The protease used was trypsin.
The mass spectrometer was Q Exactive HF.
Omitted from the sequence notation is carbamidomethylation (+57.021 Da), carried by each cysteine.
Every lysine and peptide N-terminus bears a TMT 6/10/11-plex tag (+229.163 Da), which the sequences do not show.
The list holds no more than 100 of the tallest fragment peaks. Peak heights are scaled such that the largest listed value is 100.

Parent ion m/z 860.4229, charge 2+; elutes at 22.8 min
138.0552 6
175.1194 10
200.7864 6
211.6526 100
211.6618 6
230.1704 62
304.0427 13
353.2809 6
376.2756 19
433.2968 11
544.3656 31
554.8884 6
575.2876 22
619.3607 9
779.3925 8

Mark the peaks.
y(1) +K (376.2756), y(2) +G (433.2968), y(4) +GE (619.3607), y(5) +C (779.3925), b(3) +TED (575.2876), intact tag (230.1704)

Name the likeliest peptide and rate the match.
1. TEDTQHCGEGK, probability 99%

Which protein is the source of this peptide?
Sodium-coupled neutral amino acid transporter 3 (Slc38a3, Q9DCP2), residues 35 to 45.

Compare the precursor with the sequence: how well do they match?
m/z (calc) = 860.4222; error = +0.8 ppm.